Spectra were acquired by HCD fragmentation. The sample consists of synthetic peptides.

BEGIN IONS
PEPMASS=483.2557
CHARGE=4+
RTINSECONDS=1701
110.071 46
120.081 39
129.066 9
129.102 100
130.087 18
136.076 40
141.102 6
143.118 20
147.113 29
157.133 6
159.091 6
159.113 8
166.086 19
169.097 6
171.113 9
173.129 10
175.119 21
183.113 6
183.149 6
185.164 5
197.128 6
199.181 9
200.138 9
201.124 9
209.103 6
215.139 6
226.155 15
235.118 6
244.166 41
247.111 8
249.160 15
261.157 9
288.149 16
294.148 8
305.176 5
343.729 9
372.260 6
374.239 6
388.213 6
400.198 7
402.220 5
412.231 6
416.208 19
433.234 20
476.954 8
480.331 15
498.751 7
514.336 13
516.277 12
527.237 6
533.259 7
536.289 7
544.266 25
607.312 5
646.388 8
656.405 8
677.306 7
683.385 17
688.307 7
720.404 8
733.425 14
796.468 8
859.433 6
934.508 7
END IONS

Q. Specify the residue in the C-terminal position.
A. That is lysine (K).

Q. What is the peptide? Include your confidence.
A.
  RMQQIMAHC(+57.02)FLAAKPK (99%)

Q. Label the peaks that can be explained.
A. 129.102 [y1-H2O], 110.071 [H immonium], 244.166 [y2], 120.081 [F immonium], 147.113 [y1], 544.266 [b4], 416.208 [b3], 130.087 [y1-NH3], 288.149 [b2], 249.160 [y5-NH3²⁺], 226.155 [y2-H2O], 514.336 [y5], 498.751 [b8²⁺], 536.289 [y9²⁺], 372.260 [y3], 388.213 [a3], 859.433 [b7], 527.237 [b4-NH3]

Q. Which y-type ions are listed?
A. y1, y2, y3, y5 and y9.

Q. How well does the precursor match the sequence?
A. Calculated m/z: 483.2548; error: +1.9 ppm.